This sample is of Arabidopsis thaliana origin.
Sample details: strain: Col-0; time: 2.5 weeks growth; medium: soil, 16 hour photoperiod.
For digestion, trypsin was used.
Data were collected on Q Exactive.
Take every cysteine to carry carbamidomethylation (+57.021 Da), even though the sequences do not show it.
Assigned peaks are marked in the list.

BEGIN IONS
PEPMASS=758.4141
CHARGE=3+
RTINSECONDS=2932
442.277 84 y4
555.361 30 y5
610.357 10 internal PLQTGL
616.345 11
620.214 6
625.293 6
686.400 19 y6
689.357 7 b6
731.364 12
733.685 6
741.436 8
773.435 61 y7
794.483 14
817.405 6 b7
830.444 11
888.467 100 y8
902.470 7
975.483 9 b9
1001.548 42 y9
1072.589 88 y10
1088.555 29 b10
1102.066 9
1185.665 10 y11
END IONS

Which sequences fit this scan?
SVYEPLQTGLIAIDSMIPIGR
Certainty: 99%

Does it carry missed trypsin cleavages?
No, none.